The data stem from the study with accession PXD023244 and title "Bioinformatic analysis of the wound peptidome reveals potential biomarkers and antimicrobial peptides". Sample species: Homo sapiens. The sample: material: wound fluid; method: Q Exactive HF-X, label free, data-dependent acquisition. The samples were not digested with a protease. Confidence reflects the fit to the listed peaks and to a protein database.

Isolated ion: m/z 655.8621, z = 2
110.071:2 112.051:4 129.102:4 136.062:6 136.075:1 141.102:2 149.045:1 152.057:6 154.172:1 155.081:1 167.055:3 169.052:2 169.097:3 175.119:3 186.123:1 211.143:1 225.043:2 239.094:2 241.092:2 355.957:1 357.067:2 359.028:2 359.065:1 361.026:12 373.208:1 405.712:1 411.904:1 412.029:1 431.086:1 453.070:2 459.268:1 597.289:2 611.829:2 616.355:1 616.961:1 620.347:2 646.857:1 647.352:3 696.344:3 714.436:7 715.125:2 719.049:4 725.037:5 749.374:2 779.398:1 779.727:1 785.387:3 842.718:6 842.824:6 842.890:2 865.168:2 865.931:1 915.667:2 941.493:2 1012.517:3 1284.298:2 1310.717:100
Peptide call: APLAEDVRGNLR - 0.90
Modified residues: none | Precursor mass error: -0.5 ppm | Cleavages seen: 5 of 11 | Organism: Homo sapiens | Order not shown by the fragments: L3-D6, V7-R8, G9-L11
Ions assigned: 1310.717 is precursor | 714.436 is y6 | 175.119 is y1 | 1012.517 is y9-NH3 | 647.352 is precursor-NH3++ | 169.097 is b2 | 597.289 is b6 | 620.347 is y11++ | 611.829 is y11-NH3++ | 141.102 is a2 | 459.268 is y4 | 646.857 is precursor-H2O++